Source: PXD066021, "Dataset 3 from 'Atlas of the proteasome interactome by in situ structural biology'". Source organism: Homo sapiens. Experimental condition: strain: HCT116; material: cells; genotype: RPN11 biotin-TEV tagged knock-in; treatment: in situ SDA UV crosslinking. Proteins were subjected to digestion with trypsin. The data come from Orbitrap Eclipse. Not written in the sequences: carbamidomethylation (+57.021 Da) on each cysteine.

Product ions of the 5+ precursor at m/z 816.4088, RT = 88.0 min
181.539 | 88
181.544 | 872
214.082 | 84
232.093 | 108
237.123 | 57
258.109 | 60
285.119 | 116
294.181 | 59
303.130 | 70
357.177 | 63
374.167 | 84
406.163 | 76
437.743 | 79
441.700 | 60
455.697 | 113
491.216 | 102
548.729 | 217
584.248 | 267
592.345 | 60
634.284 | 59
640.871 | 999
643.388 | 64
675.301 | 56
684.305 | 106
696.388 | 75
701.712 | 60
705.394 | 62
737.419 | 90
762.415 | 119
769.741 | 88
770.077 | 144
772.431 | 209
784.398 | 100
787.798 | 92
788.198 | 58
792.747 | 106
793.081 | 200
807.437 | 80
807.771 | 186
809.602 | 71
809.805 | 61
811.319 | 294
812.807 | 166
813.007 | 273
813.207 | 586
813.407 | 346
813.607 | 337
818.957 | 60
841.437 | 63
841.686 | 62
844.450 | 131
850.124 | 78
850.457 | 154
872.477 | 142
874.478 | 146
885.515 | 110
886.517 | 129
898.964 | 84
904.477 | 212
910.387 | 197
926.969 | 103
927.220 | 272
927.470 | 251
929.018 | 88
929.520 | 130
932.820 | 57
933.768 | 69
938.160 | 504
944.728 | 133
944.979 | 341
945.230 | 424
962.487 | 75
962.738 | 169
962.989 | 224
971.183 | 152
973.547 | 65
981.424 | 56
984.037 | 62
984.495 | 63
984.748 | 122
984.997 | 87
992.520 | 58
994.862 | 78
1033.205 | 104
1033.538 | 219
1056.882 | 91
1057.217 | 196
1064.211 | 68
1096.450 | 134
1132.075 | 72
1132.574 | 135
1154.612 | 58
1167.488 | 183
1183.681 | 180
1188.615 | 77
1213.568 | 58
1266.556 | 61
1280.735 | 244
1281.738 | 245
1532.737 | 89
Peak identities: 640.871: y12++; 813.207: parent-NH3^5 13C; 938.160: y25+++; 813.407: parent-NH3^5 13C2; 813.607: parent-NH3^5 13C3; 811.319: b9+; 813.007: parent-NH3^5; 1281.738: y12+ 13C; 1280.735: y12+; 1033.538: y28+++ 13C; 904.477: y24+++; 910.387: b10+; 1057.217: y29+++ 13C; 807.771: y22+++ 13C; 1167.488: b13+; 1183.681: y11+; 812.807: parent-H2O^5; 850.457: y23+++ 13C; 971.183: y26+++; 874.478: y8+; 770.077: y21+++ 13C; 1096.450: b12+; 762.415: y14++; 285.119: b4-H2O+; 232.093: b3+; 1033.205: y28+++; 1056.882: y29+++; 737.419: y7+; 769.741: y21+++; 214.082: b3-H2O+; 374.167: b5+; 807.437: y22+++; 437.743: y8++; 994.862: y27+++; 850.124: y23+++; 696.388: y13-H2O++; 303.130: b4+; 973.547: y9+; 357.177: internal ELN; 705.394: y13++; 1266.556: b14+; 258.109: internal ADA; 592.345: y11++; 701.712: y19+++; 818.957: y15++; 294.181: y2+; 981.424: b11+
Putative peptide: SGSAADTQAVADAVTYQLGFHSIELNEPPLVHTAASLFK with a sodium ion in place of a proton (+21.982 Da); the site is not settled, 90%
Protein: Proteasome subunit beta type-6 (PSMB6, P28072) | Protein positions: 80-118 | Species: Homo sapiens | Neutral mass: 4077.008 Da